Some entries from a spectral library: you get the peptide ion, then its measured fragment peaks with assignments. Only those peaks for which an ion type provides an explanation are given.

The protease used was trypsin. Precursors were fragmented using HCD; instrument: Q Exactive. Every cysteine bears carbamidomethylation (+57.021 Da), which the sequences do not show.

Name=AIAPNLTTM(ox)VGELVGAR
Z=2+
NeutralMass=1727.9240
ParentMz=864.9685
m/z (Th)	RA	label
157.132	46	a(2)
175.118	60	y(1)
184.107	20	internal-PN-CO
185.127	44	b(2)
197.127	11	internal-LT-H2O
212.102	100	internal-PN
215.137	28	internal-LT
228.133	10	internal-NL
256.163	12	b(3)
283.137	27	internal-APN
303.175	42	y(3)
325.185	61	internal-PNL
396.222	22	internal-IAPN
402.242	13	y(4)
426.234	10	internal-PNLT
515.325	22	y(5)
701.392	70	y(7)
728.377	10	y(14)-H2O^2
728.875	25	y(14)-NH3^2
737.391	59	y(14)^2
772.902	26	y(15)^2
800.456	31	y(8)
947.494	24	y(9)
1048.522	49	y(10)
1085.582	51	y(11)-CH4SO
1149.586	70	y(11)
1198.672	10	y(12)-CH4SO
1262.657	33	y(12)
1263.683	11	b(13)-CH4SO
1409.758	27	y(14)-CH4SO
1473.757	28	y(14)
END
Est. probability: 99%

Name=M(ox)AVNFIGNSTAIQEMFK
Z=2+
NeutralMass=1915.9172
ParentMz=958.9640
m/z (Th)	RA	label
155.080	9	b(2)-CH4SO
185.126	9	internal-AI
191.083	39	a(2)
214.116	12	internal-VN
219.078	99	b(2)
254.147	36	b(3)-CH4SO
262.116	22	internal-NF
285.154	11	internal-AVN
290.149	8	a(3)
294.179	21	y(2)
300.134	7	b(3)-H2O
318.145	100	b(3)
361.184	10	internal-VNF
375.201	7	internal-NFI
425.217	23	y(3)
432.184	9	b(4)
515.256	12	b(5)-CH4SO
554.260	23	y(4)
579.256	50	b(5)
665.294	8	y(5)-NH3
682.318	39	y(5)
795.391	19	y(6)
866.440	10	y(7)
1054.517	20	y(9)
1168.561	11	y(10)
1208.557	23	y(11)-NH3
1225.578	97	y(11)
1338.678	45	y(12)
1485.741	8	y(13)
1599.789	35	y(14)
END
Est. probability: 99%